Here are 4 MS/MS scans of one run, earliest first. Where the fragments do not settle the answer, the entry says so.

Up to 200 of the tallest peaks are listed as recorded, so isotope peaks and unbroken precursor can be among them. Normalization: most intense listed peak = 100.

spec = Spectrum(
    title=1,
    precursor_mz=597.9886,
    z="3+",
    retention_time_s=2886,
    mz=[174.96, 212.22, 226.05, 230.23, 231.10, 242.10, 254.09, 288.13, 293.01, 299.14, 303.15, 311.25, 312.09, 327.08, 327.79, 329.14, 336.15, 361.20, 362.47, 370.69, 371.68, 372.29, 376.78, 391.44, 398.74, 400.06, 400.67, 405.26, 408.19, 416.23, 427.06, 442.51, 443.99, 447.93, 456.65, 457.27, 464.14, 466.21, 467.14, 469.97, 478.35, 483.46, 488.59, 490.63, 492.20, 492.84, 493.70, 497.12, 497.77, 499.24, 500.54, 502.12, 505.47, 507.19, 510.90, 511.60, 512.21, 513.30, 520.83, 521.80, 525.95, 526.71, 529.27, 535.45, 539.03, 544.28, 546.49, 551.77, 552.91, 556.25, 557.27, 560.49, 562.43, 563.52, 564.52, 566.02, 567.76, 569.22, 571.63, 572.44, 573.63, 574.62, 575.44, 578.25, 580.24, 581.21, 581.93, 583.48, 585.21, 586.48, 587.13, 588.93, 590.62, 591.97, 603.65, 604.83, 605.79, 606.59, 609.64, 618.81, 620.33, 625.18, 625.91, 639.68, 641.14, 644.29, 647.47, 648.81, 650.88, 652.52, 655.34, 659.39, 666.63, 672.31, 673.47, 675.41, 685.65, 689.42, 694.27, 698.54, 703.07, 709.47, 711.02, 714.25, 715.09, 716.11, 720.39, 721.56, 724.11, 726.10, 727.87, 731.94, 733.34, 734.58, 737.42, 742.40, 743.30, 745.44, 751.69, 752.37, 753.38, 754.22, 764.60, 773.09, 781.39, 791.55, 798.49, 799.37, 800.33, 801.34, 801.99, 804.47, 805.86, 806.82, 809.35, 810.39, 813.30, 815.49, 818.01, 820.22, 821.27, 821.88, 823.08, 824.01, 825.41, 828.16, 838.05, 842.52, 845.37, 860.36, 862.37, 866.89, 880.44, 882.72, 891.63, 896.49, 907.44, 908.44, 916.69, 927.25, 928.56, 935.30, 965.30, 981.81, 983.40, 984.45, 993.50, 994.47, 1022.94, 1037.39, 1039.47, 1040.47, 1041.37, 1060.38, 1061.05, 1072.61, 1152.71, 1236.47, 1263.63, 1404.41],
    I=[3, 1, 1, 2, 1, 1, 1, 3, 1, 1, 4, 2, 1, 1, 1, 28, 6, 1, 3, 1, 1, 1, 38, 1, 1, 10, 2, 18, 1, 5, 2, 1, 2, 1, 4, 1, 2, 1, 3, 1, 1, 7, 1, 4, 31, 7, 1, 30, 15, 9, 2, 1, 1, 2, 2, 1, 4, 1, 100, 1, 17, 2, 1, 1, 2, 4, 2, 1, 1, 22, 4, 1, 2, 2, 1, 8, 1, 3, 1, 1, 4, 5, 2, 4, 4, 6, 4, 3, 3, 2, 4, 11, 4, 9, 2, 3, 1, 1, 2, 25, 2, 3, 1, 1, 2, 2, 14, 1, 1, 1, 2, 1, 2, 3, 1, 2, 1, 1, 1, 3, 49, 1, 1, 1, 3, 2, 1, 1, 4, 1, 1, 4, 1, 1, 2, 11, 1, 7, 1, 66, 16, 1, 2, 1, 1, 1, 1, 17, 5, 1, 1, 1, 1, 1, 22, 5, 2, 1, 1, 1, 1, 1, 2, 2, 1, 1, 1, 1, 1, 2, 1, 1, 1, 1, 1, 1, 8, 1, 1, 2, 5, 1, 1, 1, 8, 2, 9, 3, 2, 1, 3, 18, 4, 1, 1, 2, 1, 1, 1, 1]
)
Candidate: [+229.1629]-GETGPAGP[+15.9949]AGPVGPVGAR [moderate, 75%] / another sequence or form [very low, 25%]
Peak labels:
| m/z | ion |
|---|---|
| 303.15 | y(3) |
| 499.24 | y(5) |
| 556.25 | y(6) |
| 752.37 | y(8) |
| 376.78 | y(8)++ |
| 405.26 | y(9)++ |
| 993.50 | y(11) |
| 497.12 | y(11)++ |
| 525.95 | y(12)++ |
| 416.23 | b(2) |
| 742.40 | b(6) |
| 799.37 | b(7) |
| 400.06 | b(7)++ |
| 983.40 | b(9) |
| 492.20 | b(9)++ |
| 1040.47 | b(10) |
| 520.83 | b(10)++ |
| 569.22 | b(11)++ |
| 618.81 | b(12)++ |
| 647.47 | b(13)++ |
| 745.44 | b(15)++ |
| 809.35 | y(9) or b(17)++ |
| 591.97 | parent-H2O+++ |
| 557.27 | y(6) isotope |
| 743.30 | b(6) isotope |
| 984.45 | b(9) isotope |
| 994.47 | y(11) isotope |
| 1041.37 | b(10) isotope |

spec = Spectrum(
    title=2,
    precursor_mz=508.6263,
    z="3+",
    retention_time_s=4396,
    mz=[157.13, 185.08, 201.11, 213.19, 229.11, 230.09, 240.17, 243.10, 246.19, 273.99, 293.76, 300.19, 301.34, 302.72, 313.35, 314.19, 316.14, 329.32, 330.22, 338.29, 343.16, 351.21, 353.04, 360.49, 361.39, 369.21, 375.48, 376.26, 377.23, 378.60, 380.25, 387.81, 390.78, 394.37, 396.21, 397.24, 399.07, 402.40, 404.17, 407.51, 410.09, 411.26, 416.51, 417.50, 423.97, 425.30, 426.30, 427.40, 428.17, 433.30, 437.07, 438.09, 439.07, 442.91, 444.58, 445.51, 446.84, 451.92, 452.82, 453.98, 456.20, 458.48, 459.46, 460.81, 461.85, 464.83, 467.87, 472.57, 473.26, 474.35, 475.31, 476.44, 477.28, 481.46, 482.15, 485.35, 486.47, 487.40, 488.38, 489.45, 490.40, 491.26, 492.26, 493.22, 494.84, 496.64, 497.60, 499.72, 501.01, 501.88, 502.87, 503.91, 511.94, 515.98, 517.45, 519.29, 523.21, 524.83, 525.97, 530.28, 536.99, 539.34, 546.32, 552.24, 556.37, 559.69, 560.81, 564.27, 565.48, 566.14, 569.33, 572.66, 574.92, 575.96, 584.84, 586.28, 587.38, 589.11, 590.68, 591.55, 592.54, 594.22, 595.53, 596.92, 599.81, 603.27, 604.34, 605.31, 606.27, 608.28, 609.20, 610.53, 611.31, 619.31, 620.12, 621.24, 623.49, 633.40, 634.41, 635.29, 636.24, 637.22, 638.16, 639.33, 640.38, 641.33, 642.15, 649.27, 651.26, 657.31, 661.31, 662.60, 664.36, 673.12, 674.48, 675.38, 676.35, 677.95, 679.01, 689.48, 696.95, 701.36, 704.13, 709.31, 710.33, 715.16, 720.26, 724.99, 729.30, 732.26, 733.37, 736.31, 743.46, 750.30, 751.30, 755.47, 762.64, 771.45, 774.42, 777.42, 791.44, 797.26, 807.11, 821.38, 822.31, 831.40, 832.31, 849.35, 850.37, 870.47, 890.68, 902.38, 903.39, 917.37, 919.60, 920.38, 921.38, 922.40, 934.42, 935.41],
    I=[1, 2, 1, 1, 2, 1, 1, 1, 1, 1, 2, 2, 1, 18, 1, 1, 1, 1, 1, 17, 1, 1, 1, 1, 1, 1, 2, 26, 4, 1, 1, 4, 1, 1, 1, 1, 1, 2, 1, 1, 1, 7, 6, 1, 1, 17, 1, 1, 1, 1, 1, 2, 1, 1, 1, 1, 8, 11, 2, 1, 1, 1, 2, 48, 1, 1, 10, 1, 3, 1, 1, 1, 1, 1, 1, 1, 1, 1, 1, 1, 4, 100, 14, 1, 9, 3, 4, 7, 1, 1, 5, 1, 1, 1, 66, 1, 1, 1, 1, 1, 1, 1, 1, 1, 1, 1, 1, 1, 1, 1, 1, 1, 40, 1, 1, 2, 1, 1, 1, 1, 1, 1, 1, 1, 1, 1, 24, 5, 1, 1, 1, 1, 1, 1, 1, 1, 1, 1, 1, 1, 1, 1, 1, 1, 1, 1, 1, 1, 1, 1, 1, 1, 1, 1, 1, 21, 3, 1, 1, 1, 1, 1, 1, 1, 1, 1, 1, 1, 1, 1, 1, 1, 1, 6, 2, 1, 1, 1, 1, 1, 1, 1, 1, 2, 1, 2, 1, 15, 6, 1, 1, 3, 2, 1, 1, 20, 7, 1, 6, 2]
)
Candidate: ELHEQLVALDK[+229.1629] [very high, 99%]
Calculated monoisotopic mass: 1522.8558 Da
Matched intensity: 73%
Source protein: Carnitine O-palmitoyltransferase 2, mitochondrial (CPT2, P23786)
Peak labels:
| m/z | ion |
|---|---|
| 376.26 | y(1) |
| 491.26 | y(2) |
| 604.34 | y(3) |
| 302.72 | y(3)++ |
| 675.38 | y(4) |
| 338.29 | y(4)++ |
| 387.81 | y(5)++ |
| 750.30 | b(6) |
| 849.35 | b(7) |
| 425.30 | b(7)++ |
| 920.38 | b(8) |
| 460.81 | b(8)++ |
| 517.45 | b(9)++ |
| 574.92 | b(10)++ |
| 473.26 | y(2)-H2O |
| 902.38 | b(8)-H2O |
| 451.92 | b(8)-H2O++ |
| 377.23 | y(1) isotope |
| 474.35 | y(2)-H2O isotope |
| 492.26 | y(2) isotope |
| 605.31 | y(3) isotope |
| 676.35 | y(4) isotope |
| 751.30 | b(6) isotope |
| 850.37 | b(7) isotope |
| 903.39 | b(8)-H2O isotope |
| 921.38 | b(8) isotope |

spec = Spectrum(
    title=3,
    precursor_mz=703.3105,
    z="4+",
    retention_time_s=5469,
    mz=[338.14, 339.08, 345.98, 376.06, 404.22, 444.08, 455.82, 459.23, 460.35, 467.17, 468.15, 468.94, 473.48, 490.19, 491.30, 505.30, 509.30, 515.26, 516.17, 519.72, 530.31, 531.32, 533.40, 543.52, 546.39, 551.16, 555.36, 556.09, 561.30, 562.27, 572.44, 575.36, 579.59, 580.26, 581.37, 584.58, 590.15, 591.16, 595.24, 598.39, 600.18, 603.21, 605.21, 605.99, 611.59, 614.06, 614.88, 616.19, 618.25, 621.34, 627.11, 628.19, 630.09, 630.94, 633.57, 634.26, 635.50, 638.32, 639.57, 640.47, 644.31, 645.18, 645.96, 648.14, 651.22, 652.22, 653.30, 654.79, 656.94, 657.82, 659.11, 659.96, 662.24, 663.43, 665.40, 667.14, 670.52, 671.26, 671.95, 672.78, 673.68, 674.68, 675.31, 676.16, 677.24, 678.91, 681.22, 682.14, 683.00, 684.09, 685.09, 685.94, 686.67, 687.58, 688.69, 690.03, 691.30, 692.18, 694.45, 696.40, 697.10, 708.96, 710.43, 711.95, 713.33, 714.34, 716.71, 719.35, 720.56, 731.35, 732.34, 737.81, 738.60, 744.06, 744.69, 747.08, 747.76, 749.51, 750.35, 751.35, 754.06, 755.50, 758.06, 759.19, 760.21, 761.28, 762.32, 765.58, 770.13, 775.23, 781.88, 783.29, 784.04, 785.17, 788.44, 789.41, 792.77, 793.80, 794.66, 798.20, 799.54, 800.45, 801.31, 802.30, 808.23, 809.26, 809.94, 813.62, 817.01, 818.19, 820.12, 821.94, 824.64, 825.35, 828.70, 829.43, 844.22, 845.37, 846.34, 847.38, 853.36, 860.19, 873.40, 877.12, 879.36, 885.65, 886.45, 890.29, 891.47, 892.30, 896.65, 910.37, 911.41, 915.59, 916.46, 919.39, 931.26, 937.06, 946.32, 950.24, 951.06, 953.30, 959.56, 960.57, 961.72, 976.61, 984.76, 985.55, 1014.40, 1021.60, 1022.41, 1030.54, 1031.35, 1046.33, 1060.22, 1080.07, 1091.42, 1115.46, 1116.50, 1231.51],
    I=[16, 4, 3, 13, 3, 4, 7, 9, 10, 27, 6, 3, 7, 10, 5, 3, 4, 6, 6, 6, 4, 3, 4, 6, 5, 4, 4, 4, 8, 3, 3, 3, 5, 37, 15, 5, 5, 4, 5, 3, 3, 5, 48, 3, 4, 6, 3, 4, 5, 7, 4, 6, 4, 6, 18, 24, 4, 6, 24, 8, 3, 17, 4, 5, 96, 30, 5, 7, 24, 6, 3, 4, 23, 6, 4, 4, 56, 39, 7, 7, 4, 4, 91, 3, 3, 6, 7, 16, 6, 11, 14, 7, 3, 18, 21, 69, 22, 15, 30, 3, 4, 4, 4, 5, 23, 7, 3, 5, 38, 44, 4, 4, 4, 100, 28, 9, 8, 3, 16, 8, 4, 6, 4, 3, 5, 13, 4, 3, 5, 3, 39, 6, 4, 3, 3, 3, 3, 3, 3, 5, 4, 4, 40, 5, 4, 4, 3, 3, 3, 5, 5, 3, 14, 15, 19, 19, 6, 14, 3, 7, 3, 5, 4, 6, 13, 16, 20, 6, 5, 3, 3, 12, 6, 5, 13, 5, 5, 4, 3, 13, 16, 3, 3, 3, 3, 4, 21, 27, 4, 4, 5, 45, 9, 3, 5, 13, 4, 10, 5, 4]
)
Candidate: [+229.1629]-AC[+57.0215]TEAEFAC[+57.0215]HSYNEC[+57.0215]VALEYR selected as M+1 [very high, 99%]
Calculated monoisotopic mass: 2808.2145 Da
Matched intensity: 18%
Source protein: Basement membrane-specific heparan sulfate proteoglycan core protein (HSPG2, P98160)
Peak labels:
| m/z | ion |
|---|---|
| 338.14 | y(2) |
| 467.17 | y(3) |
| 580.26 | y(4) |
| 651.22 | y(5) |
| 750.35 | y(6) |
| 910.37 | y(7) |
| 691.30 | b(4) |
| 828.70 | b(12)++ |
| 950.24 | b(14)++ |
| 1030.54 | b(15)++ |
| 1080.07 | b(16)++ |
| 1115.46 | b(17)++ or y(18)-H2O++ |
| 468.15 | y(3) isotope |
| 581.37 | y(4) isotope |
| 652.22 | y(5) isotope |
| 751.35 | y(6) isotope |
| 911.41 | y(7) isotope |

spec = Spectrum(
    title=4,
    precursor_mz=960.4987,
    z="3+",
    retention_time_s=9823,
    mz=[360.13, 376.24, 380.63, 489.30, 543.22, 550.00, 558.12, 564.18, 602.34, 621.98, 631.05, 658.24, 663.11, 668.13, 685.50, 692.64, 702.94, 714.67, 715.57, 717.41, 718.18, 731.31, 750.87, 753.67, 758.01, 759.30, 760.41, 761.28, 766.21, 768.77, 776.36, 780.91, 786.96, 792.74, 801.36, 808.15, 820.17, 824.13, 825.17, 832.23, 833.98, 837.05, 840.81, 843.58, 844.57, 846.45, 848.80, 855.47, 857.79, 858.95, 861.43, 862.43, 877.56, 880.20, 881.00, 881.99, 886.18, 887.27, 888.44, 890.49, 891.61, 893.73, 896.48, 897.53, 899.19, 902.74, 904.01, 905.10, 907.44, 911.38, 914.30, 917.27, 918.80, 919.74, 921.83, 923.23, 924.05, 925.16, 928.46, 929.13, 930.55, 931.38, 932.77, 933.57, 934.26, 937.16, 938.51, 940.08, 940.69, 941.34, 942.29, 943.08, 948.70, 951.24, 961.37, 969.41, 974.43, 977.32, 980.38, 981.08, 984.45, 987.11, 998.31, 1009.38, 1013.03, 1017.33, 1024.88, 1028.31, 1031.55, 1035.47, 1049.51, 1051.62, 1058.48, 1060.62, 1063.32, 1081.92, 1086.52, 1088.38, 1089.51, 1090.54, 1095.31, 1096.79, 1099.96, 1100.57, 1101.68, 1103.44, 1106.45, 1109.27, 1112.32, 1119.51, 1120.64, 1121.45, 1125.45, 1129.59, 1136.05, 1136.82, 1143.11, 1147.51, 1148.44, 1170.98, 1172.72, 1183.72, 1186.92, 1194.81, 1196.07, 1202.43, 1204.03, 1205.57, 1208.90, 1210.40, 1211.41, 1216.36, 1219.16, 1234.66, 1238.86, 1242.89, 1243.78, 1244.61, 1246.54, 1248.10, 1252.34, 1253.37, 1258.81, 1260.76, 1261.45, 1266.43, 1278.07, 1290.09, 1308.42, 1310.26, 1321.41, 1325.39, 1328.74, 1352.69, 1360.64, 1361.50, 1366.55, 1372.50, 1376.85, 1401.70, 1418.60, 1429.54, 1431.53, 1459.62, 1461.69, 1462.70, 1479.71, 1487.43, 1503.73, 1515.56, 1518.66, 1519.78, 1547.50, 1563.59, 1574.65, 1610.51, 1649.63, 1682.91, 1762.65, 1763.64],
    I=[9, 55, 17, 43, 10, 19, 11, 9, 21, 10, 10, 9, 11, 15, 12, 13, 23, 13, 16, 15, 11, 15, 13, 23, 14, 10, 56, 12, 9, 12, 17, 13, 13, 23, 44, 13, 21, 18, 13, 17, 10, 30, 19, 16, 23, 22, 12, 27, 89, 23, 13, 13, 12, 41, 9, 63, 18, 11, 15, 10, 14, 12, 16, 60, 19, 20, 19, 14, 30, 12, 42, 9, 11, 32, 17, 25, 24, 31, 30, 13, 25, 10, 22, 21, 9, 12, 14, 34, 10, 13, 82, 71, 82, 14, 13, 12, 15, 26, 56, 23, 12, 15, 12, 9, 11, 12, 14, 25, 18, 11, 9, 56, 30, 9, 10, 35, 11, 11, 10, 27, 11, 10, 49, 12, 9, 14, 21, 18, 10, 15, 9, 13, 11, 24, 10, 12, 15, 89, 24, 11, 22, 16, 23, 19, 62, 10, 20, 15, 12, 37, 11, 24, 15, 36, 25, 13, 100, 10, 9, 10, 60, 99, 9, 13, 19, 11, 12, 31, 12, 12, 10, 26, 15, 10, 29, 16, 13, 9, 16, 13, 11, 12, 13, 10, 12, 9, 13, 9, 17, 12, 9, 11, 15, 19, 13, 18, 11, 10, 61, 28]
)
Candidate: RAEISNAIDQYVTGTIGEDEDLIK[+229.1629] [very high, 99%]
Calculated monoisotopic mass: 2878.4763 Da
Matched intensity: 16%
Source protein: Bifunctional purine biosynthesis protein ATIC (ATIC, P31939)
Peak labels:
| m/z | ion |
|---|---|
| 376.24 | y(1) |
| 489.30 | y(2) |
| 602.34 | y(3) |
| 717.41 | y(4) |
| 846.45 | y(5) |
| 1090.54 | y(7) |
| 1147.51 | y(8) |
| 1260.76 | y(9) |
| 1418.60 | y(11) |
| 1519.78 | y(12) |
| 891.61 | y(14)++ |
| 1013.03 | y(16)++ |
| 1205.57 | y(20)++ |
| 855.47 | b(8) |
| 1261.45 | b(11) |
| 1360.64 | b(12) |
| 1461.69 | b(13) |
| 731.31 | b(13)++ |
| 1518.66 | b(14) |
| 1081.92 | b(20)++ |
| 1196.07 | b(22)++ |
| 1252.34 | b(23)++ |
| 1148.44 | y(8) isotope |
| 1462.70 | b(13) isotope |

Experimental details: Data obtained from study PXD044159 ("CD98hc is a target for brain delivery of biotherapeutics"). This sample is of Homo sapiens origin. Proteins were digested with trypsin. Run on Orbitrap Fusion, fragmented with CID. Low-resolution MS/MS; allow 0.5 m/z on fragment masses.